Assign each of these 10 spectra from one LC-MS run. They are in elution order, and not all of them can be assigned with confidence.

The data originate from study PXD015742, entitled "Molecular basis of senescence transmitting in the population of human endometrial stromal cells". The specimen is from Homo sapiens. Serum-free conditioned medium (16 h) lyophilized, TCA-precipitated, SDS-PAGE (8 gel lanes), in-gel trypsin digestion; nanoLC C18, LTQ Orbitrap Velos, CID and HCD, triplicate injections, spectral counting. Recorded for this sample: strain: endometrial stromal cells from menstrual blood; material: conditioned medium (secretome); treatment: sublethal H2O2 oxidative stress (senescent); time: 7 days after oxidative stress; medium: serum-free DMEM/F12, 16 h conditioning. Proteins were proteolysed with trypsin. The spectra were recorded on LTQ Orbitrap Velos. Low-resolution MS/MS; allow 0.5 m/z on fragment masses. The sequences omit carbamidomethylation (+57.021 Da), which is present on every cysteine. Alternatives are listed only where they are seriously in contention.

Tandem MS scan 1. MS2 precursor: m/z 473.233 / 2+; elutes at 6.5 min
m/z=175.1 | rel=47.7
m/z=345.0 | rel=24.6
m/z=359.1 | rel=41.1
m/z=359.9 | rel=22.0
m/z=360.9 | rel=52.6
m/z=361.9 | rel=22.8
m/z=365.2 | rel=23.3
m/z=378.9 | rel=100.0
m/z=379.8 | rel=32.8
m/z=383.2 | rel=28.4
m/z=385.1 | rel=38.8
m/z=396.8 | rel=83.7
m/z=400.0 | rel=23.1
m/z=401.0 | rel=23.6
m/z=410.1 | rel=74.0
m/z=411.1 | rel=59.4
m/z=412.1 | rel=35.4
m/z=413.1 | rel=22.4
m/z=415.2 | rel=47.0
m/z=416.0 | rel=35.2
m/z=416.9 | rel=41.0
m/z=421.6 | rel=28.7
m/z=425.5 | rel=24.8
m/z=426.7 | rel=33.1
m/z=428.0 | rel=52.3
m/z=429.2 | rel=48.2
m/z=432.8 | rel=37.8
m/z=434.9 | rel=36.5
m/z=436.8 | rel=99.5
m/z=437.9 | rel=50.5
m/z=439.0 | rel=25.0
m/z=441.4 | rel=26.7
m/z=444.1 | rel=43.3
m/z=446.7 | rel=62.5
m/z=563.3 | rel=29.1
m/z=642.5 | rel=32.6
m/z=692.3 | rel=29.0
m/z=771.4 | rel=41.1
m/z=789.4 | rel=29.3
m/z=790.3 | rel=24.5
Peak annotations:
175.1,y1
365.2,b3-H2O
383.2,b3
563.3,y4
642.5,b5
692.3,y5
771.4,b6
789.4,y6
Sequence: RPEVCER (prob. 90%)
Species: Homo sapiens

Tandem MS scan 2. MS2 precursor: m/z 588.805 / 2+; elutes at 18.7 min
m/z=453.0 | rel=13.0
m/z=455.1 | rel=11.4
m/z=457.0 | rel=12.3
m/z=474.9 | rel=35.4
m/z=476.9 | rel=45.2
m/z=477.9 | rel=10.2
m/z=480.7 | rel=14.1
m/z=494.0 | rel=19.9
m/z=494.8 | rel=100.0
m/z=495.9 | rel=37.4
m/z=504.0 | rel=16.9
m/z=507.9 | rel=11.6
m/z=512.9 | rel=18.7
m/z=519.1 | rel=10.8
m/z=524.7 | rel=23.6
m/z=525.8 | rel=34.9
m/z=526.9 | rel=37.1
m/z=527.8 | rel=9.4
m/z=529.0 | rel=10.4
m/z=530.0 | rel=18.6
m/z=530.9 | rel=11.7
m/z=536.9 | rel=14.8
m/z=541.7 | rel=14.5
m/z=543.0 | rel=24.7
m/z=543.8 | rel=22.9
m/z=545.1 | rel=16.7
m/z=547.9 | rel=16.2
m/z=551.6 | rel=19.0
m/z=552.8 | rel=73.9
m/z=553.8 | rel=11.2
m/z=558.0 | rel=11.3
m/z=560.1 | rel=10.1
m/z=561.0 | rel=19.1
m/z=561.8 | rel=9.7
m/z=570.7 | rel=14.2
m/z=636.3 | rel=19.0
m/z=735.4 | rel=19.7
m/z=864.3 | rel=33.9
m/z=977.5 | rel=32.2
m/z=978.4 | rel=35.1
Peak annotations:
455.1,y5
Sequence: GEGGPPGVAGPPGK (prob. 75%); alternatively AKIEVSEDGTK (prob. 5%)
The fragments do not clearly separate these candidates.

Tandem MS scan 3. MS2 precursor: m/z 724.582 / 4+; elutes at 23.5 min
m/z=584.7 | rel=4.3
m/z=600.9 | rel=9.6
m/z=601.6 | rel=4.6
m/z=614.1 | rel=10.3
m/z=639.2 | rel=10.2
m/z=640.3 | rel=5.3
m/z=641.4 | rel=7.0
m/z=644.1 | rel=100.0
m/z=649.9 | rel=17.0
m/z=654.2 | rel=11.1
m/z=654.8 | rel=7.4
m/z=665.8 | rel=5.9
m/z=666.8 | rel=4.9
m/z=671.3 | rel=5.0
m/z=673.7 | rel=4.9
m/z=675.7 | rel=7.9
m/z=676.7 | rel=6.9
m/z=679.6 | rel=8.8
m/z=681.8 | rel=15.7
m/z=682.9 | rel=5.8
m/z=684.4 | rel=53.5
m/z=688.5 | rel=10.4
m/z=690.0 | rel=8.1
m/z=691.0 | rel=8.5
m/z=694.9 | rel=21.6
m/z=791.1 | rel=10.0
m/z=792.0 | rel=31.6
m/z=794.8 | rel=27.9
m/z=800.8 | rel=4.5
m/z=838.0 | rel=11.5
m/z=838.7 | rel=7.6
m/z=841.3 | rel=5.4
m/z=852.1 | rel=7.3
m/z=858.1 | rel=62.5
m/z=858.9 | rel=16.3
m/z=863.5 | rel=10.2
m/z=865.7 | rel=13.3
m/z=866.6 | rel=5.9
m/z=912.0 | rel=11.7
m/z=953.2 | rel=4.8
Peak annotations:
841.3,b8-H2O
Sequence: VQVEM(ox)GAQVLDVNMDDGMLDGPSAMTR (prob. 15%); alternatively VQVEMGAQVLDVNMDDGM(ox)LDGPSAMTR (prob. 15%); alternatively VQVEMGAQVLDVNM(ox)DDGMLDGPSAMTR (prob. 10%); alternatively VQVEMGAQVLDVNMDDGMLDGPSAM(ox)TR (prob. 10%)
The site of the modification is ambiguous.

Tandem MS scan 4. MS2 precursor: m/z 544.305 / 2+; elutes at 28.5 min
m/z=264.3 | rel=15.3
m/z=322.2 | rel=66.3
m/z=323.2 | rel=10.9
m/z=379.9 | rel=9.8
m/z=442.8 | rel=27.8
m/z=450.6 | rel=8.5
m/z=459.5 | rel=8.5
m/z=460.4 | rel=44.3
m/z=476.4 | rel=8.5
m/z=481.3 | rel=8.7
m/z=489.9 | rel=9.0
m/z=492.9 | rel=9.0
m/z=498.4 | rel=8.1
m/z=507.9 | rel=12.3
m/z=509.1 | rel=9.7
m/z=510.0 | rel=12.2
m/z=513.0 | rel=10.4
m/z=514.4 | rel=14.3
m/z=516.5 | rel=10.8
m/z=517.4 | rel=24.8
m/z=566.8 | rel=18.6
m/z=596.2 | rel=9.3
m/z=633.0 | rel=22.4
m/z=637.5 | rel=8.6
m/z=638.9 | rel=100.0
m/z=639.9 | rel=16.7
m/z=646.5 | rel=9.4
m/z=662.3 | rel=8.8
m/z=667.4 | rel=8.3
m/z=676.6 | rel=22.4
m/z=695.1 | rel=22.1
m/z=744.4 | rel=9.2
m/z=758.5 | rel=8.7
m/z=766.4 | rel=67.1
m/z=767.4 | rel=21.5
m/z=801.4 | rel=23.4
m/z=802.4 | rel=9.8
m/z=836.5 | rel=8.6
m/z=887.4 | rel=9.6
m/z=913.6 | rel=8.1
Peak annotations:
322.2,y2
766.4,b8
767.4,b8 isotope
913.6,b9
Sequence: ALRAPEGAFR (prob. 80%)

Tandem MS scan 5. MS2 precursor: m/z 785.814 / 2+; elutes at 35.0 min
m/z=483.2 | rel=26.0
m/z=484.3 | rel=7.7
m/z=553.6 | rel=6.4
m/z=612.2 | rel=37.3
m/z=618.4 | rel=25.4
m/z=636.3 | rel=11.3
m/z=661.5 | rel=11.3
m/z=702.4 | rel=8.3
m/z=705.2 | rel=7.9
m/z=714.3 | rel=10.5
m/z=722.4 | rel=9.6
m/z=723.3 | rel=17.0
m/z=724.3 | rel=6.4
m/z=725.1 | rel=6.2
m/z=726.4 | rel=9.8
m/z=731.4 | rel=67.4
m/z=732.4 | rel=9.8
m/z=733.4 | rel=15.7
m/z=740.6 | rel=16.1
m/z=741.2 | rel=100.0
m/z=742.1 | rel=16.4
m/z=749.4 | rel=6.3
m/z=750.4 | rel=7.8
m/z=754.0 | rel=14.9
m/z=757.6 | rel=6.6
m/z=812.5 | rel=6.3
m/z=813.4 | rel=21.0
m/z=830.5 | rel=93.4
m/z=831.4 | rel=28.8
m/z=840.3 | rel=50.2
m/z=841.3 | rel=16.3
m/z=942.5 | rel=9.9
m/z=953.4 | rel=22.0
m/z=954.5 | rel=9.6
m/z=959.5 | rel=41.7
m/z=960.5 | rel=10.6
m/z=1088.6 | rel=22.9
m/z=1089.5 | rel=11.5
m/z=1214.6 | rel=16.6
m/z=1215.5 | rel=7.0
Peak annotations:
483.2,y4
484.3,y4 isotope
612.2,y5
618.4,b5
714.3,b6-NH3
723.3,y6-H2O
724.3,y6-H2O isotope
731.4,b6
732.4,b6 isotope
741.2,y6
742.1,y6 isotope
812.5,b7-H2O
813.4,b7-NH3
830.5,b7
831.4,b7 isotope
840.3,y7
841.3,y7 isotope
942.5,b8-NH3
953.4,y8
954.5,y8 isotope
959.5,b8
960.5,b8 isotope
1088.6,b9
1089.5,b9 isotope
1214.6,y10
1215.5,y10 isotope
Sequence: DIQNM(ox)IVEECGCS (prob. 99%)
Species: Homo sapiens

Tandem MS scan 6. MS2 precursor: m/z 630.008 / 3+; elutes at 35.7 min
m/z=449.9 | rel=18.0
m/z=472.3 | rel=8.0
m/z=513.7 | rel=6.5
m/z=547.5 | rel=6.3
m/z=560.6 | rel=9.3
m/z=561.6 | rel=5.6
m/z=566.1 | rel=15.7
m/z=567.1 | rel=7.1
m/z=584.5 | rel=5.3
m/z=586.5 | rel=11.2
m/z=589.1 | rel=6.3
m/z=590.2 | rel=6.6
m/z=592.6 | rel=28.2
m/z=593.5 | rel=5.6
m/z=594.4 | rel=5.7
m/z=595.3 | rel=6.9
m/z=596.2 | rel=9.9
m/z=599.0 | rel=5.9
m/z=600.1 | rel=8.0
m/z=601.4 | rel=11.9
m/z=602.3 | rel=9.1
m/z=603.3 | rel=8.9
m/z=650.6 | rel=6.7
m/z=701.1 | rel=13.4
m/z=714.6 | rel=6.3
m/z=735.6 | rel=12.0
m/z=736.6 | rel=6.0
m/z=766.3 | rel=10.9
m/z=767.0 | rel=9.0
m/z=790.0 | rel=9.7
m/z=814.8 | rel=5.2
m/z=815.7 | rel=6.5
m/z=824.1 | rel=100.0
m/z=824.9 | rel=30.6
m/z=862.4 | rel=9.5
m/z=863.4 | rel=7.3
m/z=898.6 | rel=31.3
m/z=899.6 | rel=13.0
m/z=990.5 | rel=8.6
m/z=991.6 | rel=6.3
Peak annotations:
449.9,y8++
472.3,y4
592.6,y15+++
601.4,y5
650.6,y11++
701.1,y12++
714.6,y6
766.3,y13++
824.1,y14++
862.4,b7
898.6,y8
899.6,y8 isotope
990.5,b8
991.6,b8 isotope
Sequence: LKDMTCLKPSIESPLR (prob. 99%)
Species: Homo sapiens

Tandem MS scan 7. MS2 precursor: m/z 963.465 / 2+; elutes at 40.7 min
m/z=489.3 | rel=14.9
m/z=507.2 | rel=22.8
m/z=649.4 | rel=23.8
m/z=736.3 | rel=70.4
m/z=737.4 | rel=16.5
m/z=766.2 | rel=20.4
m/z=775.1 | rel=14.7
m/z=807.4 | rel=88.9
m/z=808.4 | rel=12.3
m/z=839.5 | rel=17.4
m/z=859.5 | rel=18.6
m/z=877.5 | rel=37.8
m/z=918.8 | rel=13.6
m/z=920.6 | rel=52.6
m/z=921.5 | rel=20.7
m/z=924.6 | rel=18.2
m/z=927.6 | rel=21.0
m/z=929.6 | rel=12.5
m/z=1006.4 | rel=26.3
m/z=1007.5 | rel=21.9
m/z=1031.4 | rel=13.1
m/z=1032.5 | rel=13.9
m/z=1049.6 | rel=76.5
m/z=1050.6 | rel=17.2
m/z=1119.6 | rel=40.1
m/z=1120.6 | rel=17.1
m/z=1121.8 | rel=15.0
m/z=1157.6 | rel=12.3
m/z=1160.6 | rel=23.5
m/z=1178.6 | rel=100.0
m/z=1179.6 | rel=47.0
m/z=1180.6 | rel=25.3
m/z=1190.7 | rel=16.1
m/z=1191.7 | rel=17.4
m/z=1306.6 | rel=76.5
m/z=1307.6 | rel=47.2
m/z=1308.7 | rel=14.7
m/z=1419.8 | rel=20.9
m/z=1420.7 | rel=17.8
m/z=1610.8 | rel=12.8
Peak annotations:
489.3,y5 or b4-H2O
507.2,b4
649.4,y6
736.3,y7
737.4,y7 isotope
775.1,y14++
807.4,y8
808.4,y8 isotope
839.5,y15++
859.5,b7-H2O
877.5,b7
920.6,y9
921.5,y9 isotope
1006.4,b8
1031.4,y10-H2O
1032.5,y10-NH3
1049.6,y10
1050.6,y10 isotope
1119.6,b9
1120.6,b9 isotope
1160.6,y11-H2O
1178.6,y11
1179.6,y11 isotope
1190.7,b10
1306.6,y12
1307.6,y12 isotope
1419.8,y13
1420.7,y13 isotope
Sequence: TFEEIKEEIASCGDVAK (prob. 99%)
Species: Homo sapiens

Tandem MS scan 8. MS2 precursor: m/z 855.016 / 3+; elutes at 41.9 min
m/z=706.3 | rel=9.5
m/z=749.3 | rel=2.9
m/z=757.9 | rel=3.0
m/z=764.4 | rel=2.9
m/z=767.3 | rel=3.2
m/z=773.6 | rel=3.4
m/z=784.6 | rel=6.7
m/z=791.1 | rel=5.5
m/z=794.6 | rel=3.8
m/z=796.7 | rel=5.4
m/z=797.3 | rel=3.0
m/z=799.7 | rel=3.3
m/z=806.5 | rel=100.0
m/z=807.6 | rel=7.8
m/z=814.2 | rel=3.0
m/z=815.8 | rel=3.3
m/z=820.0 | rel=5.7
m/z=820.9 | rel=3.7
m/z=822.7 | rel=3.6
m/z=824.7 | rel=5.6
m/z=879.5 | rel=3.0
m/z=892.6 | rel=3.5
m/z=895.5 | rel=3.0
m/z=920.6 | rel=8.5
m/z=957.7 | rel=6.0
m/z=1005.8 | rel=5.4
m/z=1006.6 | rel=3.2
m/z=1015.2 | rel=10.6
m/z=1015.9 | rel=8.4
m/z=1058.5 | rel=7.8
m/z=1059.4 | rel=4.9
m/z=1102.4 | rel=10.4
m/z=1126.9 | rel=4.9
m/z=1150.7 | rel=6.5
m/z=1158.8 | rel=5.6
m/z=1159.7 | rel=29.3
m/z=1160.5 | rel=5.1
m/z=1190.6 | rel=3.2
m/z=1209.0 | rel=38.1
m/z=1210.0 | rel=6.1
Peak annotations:
797.3,y7
806.5,b7
807.6,b7 isotope
879.5,y15++
1015.2,b17++
1058.5,b18++
1102.4,b19++
Sequence: LPGM(ox)EYVDGDFQCHTFDSSNVE (prob. 90%)
Species: Homo sapiens

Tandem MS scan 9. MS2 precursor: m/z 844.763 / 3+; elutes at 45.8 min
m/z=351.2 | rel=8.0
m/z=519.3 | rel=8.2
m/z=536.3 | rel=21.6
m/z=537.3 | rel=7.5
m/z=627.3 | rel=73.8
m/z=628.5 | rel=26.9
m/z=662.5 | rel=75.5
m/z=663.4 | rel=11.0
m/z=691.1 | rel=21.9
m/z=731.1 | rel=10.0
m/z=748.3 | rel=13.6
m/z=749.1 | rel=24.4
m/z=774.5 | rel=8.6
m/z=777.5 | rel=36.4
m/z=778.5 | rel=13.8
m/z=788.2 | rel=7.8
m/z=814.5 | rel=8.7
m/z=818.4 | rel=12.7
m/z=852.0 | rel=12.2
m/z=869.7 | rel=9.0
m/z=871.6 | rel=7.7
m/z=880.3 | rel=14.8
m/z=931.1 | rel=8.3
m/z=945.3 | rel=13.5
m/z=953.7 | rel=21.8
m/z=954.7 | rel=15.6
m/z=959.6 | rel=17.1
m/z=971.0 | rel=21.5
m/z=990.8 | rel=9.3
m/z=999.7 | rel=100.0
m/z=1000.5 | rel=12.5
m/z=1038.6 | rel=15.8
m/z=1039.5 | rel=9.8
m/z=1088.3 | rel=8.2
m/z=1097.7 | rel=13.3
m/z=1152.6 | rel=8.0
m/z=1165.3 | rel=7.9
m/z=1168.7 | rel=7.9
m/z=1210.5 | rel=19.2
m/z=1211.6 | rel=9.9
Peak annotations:
519.3,b6-NH3
536.3,b6
537.3,b6 isotope
627.3,y6
628.5,y6 isotope
662.5,y13++
691.1,y14++
731.1,b16++
748.3,y15++
774.5,y7
814.5,y8-NH3
818.4,b9
880.3,b19++
953.7,b20++
959.6,y9
1038.6,b11
1039.5,b11 isotope
1152.6,b12
1165.3,y24-H2O++
Sequence: GQPGPVGPQGYNGPPGLQGFPGLQGR (prob. 90%)
Species: Homo sapiens

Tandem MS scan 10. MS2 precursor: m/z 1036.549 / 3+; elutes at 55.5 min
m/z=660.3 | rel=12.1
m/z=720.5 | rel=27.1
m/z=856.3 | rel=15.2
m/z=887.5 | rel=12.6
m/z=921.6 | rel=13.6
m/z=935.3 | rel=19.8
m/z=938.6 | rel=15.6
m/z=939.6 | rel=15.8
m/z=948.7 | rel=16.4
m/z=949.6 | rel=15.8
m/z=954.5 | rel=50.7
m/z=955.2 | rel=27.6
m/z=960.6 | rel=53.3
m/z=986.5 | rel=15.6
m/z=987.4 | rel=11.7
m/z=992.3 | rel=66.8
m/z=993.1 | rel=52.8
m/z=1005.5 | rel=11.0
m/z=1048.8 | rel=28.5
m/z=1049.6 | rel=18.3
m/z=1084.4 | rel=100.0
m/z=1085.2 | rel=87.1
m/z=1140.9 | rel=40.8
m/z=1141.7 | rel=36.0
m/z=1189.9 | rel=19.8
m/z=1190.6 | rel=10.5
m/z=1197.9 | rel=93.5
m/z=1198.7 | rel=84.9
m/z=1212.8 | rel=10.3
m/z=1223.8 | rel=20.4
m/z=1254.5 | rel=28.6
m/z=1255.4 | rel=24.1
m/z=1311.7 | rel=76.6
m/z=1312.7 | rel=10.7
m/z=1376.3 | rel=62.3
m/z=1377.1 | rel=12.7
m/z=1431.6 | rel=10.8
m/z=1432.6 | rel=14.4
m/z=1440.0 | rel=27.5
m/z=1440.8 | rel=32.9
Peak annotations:
921.6,y8-H2O
939.6,y8
1189.9,b23-H2O++
1440.8,y27++
Sequence: NLGSILAYAFLGTAVSCFIIGNLM(ox)YGVVK (prob. 60%)